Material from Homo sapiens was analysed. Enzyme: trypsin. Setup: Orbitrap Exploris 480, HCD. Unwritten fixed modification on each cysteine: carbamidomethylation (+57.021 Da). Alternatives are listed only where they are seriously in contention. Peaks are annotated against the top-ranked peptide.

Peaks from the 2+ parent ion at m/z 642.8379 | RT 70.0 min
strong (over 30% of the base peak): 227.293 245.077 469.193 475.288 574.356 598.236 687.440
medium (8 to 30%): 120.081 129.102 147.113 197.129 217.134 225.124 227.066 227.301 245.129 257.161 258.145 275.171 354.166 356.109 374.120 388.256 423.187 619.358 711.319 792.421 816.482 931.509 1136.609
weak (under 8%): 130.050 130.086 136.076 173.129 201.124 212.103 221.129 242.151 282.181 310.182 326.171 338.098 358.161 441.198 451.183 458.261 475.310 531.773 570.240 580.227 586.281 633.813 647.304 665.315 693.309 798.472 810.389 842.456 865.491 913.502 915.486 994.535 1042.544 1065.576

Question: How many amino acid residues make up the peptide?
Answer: 11 residues.

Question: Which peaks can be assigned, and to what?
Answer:
147.113 → y1 +K
275.171 → y2 +Q
388.256 → y3 +L
475.288 → y4 +S
574.356 → y5 +V
687.440 → y6 +L
816.482 → y7 +E
931.509 → y8 +D
225.124 → b2 +(pyro)-QL
354.166 → b3 +E
469.193 → b4 +D
598.236 → b5 +E
711.319 → b6 +L
810.389 → b7 +V
129.102 → y1-H2O
130.086 → y1-NH3
257.161 → y2-H2O
258.145 → y2-NH3
458.261 → y4-NH3
798.472 → y7-H2O
913.502 → y8-H2O
1042.544 → y9-H2O
451.183 → b4-H2O
580.227 → b5-H2O
693.309 → b6-H2O
197.129 → a2
326.171 → a3
441.198 → a4
570.240 → a5
173.129 → internal-SL-CO
201.124 → internal-SL
227.066 → internal-ED-H2O
242.151 → internal-LQ
245.077 → internal-ED
356.109 → internal-EDE-H2O
358.161 → internal-LED
374.120 → internal-EDE

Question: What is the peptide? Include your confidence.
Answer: {"(pyro)-QLEDELVSLQK": "confident"}

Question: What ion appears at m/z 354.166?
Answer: m/z 354.166 represents b3, namely the first 3 residues (QLE), charge 1+.

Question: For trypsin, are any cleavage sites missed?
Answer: None present.

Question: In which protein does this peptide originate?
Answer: Tropomyosin alpha-1 chain (TPM1, P09493), residues 38 to 48.